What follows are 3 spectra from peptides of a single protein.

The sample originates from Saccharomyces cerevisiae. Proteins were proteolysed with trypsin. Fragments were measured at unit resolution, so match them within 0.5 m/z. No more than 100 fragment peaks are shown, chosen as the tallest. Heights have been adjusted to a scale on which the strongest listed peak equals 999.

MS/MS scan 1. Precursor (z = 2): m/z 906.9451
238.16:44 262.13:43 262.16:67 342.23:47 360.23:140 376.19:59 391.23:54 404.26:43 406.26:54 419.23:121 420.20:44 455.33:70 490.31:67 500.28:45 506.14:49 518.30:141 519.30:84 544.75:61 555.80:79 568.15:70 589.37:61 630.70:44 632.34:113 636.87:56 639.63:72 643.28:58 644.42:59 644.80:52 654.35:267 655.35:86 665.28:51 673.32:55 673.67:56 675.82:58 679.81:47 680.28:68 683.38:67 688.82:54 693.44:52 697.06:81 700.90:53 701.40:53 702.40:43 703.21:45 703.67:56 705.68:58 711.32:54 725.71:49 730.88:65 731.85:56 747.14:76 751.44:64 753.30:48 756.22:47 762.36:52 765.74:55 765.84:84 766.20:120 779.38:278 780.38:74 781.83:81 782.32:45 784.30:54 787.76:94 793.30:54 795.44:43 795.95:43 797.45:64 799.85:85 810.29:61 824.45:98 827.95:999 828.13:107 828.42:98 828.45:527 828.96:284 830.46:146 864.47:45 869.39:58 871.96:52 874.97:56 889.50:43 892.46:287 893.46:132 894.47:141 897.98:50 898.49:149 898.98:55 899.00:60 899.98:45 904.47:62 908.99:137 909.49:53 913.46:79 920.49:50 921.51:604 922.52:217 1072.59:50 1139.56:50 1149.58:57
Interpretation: ASPYVNM(ox)IPGLSYQEK - 0.99
Identified fragments:
- 404.26: y3
- 654.35: y5
- 824.45: y7
- 921.51: y8
- 827.95: y14^2
- 419.23: b4
- 518.30: b5
- 632.34: b6
- 779.38: b7
- 892.46: b8
- 904.47: y8-NH3
- 238.16: b3-H2O
- 500.28: b5-H2O
- 762.36: b7-NH3
- 391.23: a4
- 490.31: a5
- 751.44: a7
- 864.47: a8
- 420.20: b4+i
- 655.35: y5+i
- 780.38: b7+i
- 893.46: b8+i
- 922.52: y8+i

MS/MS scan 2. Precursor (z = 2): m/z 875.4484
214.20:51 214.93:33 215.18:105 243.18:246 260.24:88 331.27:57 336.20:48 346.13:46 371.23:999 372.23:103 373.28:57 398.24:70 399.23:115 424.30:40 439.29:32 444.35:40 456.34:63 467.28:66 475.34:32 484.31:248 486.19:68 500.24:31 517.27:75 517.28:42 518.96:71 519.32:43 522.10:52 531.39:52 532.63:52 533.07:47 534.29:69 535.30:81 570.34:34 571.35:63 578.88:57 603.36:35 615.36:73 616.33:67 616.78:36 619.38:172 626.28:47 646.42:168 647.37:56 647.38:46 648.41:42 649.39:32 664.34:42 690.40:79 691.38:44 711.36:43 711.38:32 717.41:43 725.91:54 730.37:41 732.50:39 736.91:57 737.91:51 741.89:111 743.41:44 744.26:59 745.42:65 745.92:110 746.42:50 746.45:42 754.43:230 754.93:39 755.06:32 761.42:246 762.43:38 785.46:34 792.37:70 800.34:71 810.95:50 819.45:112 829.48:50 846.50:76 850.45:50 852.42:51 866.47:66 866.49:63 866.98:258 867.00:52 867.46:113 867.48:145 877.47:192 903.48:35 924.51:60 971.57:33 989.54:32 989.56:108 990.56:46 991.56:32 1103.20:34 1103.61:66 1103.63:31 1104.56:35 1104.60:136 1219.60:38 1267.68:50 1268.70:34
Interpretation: IEQLYNLDDDSIALK - 0.99
Identified fragments:
- 260.24: y2
- 331.27: y3
- 444.35: y4
- 531.39: y5
- 646.42: y6
- 1103.61: y10
- 754.43: y13^2
- 243.18: b2
- 371.23: b3
- 484.31: b4
- 647.38: b5
- 1104.60: b9
- 1219.60: b10
- 467.28: b4-NH3
- 215.18: a2
- 456.34: a4
- 619.38: a5
- 846.50: a7
- 761.42: b6 or y7
- 989.56: y9 or b8
- 372.23: b3+i

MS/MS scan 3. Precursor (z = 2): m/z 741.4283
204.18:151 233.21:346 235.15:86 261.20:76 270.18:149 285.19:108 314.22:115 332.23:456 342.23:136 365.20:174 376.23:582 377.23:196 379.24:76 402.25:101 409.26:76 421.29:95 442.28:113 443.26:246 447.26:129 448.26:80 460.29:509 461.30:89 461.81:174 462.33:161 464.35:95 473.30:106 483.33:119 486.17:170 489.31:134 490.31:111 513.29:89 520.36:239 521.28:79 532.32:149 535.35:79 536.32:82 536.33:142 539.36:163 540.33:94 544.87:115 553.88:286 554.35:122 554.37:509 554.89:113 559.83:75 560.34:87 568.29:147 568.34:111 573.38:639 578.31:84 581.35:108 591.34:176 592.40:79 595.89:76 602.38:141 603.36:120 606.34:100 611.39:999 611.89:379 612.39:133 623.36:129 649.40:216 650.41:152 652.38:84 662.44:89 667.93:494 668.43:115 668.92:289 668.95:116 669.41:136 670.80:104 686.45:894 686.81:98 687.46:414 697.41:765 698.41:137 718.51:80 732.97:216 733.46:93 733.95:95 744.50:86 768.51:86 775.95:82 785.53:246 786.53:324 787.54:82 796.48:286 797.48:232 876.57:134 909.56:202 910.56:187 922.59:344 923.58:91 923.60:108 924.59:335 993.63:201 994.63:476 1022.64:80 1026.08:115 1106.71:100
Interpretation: FIDLAHVLLQQGK - 0.99
Identified fragments:
- 204.18: y2
- 332.23: y3
- 460.29: y4
- 573.38: y5
- 686.45: y6
- 785.53: y7
- 922.59: y8
- 461.81: y8^2
- 993.63: y9
- 1106.71: y10
- 553.88: y10^2
- 611.39: y11^2
- 667.93: y12^2
- 261.20: b2
- 376.23: b3
- 489.31: b4
- 560.34: b5
- 697.41: b6
- 796.48: b7
- 909.56: b8
- 1022.64: b9
- 314.22: y3-H2O
- 442.28: y4-H2O
- 443.26: y4-NH3
- 233.21: a2
- 532.32: a5
- 669.41: y6-NH3 or a6
- 768.51: y7-NH3 or a7
- 377.23: b3+i
- 698.41: b6+i
- 923.58: y8+i

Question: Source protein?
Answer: Vacuolar protein sorting-associated protein 16 (VPS16, Q03308).

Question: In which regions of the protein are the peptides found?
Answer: IEQLYNLDDDSIALK (510-524), FIDLAHVLLQQGK (586-598), ASPYVNMIPGLSYQEK (732-747).

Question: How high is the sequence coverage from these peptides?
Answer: The peptides cover 44 of the 798 residues, i.e. 6%.